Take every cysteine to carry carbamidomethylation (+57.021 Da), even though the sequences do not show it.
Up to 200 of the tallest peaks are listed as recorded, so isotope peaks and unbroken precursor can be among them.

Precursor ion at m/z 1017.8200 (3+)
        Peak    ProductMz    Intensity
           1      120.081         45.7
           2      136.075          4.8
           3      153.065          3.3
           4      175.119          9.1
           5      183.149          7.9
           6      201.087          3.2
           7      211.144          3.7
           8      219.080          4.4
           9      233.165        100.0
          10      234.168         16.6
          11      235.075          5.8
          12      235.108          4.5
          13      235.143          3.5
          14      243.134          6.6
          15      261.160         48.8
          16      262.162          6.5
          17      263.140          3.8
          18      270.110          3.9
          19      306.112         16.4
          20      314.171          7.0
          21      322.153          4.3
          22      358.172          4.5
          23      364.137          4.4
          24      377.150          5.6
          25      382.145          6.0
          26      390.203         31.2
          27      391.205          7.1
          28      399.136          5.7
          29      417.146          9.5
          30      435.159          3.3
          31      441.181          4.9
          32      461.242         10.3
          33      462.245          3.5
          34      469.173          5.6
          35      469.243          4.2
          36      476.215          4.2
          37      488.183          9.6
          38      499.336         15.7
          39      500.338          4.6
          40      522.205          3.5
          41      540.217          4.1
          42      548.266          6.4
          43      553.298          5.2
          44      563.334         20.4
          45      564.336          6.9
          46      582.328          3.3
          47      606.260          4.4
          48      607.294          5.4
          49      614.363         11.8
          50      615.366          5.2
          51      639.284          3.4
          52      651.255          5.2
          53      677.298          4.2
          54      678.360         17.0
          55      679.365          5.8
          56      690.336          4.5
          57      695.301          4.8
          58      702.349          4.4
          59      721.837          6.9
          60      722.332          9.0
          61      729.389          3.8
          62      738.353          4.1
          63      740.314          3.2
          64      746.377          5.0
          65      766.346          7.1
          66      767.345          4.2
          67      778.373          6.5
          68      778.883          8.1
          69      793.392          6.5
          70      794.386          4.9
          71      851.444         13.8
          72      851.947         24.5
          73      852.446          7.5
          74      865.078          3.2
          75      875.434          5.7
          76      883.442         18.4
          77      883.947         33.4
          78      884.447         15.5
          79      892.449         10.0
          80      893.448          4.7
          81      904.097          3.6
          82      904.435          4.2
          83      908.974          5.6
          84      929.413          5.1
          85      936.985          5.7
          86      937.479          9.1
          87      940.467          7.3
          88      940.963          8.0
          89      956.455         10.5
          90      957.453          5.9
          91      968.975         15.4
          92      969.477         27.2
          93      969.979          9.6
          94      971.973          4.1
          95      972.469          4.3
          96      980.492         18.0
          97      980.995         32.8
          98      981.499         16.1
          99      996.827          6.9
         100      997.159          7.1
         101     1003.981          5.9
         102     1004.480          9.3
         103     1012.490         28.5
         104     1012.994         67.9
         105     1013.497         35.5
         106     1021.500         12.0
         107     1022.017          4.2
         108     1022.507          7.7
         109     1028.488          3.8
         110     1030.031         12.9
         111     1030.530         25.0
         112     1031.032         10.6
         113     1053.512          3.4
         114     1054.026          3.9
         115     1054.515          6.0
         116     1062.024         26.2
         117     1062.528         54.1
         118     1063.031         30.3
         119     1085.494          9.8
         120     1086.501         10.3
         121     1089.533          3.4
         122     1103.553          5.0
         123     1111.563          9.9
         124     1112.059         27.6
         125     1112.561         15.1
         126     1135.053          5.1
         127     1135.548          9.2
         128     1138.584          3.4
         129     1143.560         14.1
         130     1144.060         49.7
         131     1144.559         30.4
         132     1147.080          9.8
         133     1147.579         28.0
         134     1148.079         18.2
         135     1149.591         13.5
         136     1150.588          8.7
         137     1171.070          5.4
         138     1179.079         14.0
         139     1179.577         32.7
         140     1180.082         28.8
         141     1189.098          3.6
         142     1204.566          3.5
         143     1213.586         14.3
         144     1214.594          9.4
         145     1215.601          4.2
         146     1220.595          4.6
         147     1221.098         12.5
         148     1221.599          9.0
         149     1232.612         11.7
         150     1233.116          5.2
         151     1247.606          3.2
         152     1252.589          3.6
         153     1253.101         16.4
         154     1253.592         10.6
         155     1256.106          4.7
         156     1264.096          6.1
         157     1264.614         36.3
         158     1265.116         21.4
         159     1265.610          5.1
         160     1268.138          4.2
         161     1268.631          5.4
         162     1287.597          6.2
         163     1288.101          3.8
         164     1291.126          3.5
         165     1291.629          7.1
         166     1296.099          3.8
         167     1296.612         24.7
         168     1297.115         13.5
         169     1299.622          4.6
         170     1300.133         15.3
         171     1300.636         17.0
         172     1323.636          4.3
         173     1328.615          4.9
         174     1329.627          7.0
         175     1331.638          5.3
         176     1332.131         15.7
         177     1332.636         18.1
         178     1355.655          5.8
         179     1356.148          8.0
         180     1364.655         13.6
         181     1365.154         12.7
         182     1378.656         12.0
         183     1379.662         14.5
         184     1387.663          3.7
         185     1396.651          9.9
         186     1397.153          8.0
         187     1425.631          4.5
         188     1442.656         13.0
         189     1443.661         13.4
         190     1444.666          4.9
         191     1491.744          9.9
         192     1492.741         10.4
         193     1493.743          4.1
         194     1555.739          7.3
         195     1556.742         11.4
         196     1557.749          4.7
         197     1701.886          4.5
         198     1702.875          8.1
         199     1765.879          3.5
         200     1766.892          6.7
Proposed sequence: FLEASM[Oxidation]AYVSGNPILNDKEYDDLKM[Oxidation]R (prob. 0.99)
Elemental formula: C133H207N33O45S2
Precursor error: +0.5 ppm
Stretches of unproven order: F1-L2, P13-I14, L23-K24
Matched peaks: 120.081 = imm F; 136.075 = imm Y; 153.065 = y(2)-17^2+; 175.119 = y(1); 233.165 = a(2); 234.168 = a(2) M+1; 261.160 = b(2); 262.162 = b(2) M+1; 306.112 = internal ASM[Oxidation]; 314.171 = internal LEA; 322.153 = y(2); 358.172 = internal NDK; 377.150 = internal ASM[Oxidation]A; 382.145 = internal M[Oxidation]AY; 390.203 = b(3); 391.205 = b(3) M+1; 461.242 = b(4); 462.245 = b(4) M+1; 469.173 = internal SM[Oxidation]AY; 499.336 = y(4)-64; 500.338 = y(4)-64 M+1; 548.266 = b(5); 553.298 = internal PILND; 563.334 = y(4); 564.336 = y(4) M+1; 607.294 = y(9)^2+; 614.363 = y(5)-64; 615.366 = y(5)-64 M+1; 677.298 = b(6)-18; 678.360 = y(5); 679.365 = y(5) M+1; 695.301 = b(6); 702.349 = b(7)-64; 721.837 = y(11)^2+; 722.332 = y(11)^2+ M+1; 729.389 = y(6)-64; 738.353 = a(7); 746.377 = y(12)-64^2+; 766.346 = b(7); 767.345 = b(7) M+1; 778.373 = y(12)^2+; 793.392 = y(6); 851.444 = y(14)-64^2+; 851.947 = y(14)-64^2+ M+1; 852.446 = y(14)-64^2+ M+2; 883.442 = y(14)^2+; 883.947 = y(14)^2+ M+1; 884.447 = y(14)^2+ M+2; 892.449 = y(7)-64; 893.448 = y(7)-64 M+1; 929.413 = b(8); 940.467 = y(15)^2+; 940.963 = y(15)^2+ M+1; 956.455 = y(7); 957.453 = y(7) M+1; 968.975 = y(16)^2+; 969.477 = y(16)^2+ M+1; 969.979 = y(16)^2+ M+2; 980.492 = y(17)-64^2+; 980.995 = y(17)-64^2+ M+1; 981.499 = y(17)-64^2+ M+2; 1003.981 = y(17)-17^2+; 1004.480 = y(17)-17^2+ M+1; 1012.490 = y(17)^2+; 1012.994 = y(17)^2+ M+1; 1013.497 = y(17)^2+ M+2; 1021.500 = y(8)-64; 1022.507 = y(8)-64 M+1; 1028.488 = b(9); 1030.031 = y(18)-64^2+; 1030.530 = y(18)-64^2+ M+1; 1031.032 = y(18)-64^2+ M+2; 1053.512 = y(18)-17^2+; 1062.024 = y(18)^2+; 1062.528 = y(18)^2+ M+1; 1063.031 = y(18)^2+ M+2; 1085.494 = y(8); 1086.501 = y(8) M+1; 1111.563 = y(19)-64^2+; 1135.053 = y(19)-17^2+; 1135.548 = y(19)-17^2+ M+1; 1143.560 = y(19)^2+; 1147.080 = y(20)-64^2+; 1149.591 = y(9)-64; 1150.588 = y(9)-64 M+1; 1179.079 = y(20)^2+; 1179.577 = y(20)^2+ M+1; 1180.082 = y(20)^2+ M+2; 1213.586 = y(9); 1214.594 = y(9) M+1; 1215.601 = y(9) M+2; 1220.595 = y(21)-64^2+; 1221.098 = y(21)-64^2+ M+1; 1221.599 = y(21)-64^2+ M+2; 1252.589 = y(21)^2+; 1264.614 = y(10)-64; 1265.610 = y(10)-64 M+1; 1287.597 = y(22)-17^2+; 1288.101 = y(22)-17^2+ M+1; 1296.099 = y(22)^2+; 1299.622 = y(23)-64^2+; 1328.615 = y(10); 1329.627 = y(10) M+1; 1331.638 = y(23)^2+; 1332.131 = y(23)^2+ M+1; 1332.636 = y(23)^2+ M+2; 1378.656 = y(11)-64; 1379.662 = y(11)-64 M+1; 1425.631 = y(11)-17; 1442.656 = y(11); 1443.661 = y(11) M+1; 1444.666 = y(11) M+2; 1491.744 = y(12)-64; 1492.741 = y(12)-64 M+1; 1493.743 = y(12)-64 M+2; 1555.739 = y(12); 1556.742 = y(12) M+1; 1557.749 = y(12) M+2; 1701.886 = y(14)-64; 1702.875 = y(14)-64 M+1; 1765.879 = y(14); 1766.892 = y(14) M+1

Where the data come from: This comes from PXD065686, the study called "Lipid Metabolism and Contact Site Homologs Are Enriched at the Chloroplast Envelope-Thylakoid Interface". The biological source of the sample is Lathyrus oleraceus. Recorded for this sample: material: chloroplast membrane fraction; extract: sucrose gradient membrane fraction, in-gel tryptic digest. The protein sample was treated with trypsin for digestion. Spectra were acquired on Orbitrap Eclipse.